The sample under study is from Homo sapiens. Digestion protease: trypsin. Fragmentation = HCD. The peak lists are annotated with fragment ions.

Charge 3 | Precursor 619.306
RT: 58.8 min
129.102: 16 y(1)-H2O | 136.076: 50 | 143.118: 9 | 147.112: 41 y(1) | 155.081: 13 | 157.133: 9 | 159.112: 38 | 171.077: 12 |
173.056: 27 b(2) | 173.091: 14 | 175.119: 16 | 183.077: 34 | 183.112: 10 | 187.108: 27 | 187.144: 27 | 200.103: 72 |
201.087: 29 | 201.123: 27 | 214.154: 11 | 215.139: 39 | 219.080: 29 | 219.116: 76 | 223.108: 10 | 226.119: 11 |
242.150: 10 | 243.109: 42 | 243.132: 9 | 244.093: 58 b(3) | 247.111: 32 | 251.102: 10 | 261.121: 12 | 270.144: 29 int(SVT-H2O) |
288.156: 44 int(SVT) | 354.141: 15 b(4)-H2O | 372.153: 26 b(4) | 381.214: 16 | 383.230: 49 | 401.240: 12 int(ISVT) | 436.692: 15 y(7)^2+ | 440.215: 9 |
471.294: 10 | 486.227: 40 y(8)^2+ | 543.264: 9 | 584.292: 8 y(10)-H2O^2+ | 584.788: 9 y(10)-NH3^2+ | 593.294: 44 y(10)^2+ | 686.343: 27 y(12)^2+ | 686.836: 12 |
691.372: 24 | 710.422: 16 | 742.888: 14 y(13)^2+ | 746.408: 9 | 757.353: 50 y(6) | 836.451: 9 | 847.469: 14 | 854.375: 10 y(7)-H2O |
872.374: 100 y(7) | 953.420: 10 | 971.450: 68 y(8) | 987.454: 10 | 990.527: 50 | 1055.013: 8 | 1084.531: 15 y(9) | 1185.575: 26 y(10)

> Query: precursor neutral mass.
1854.896 Da, which is the difference m/z − 1.00728 multiplied by 3.

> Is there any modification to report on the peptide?
Yes, the peptide bears deamidation on N11.

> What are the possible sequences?
GDAQISVTLVN[+0.9840]HSEQEK - secure, 98%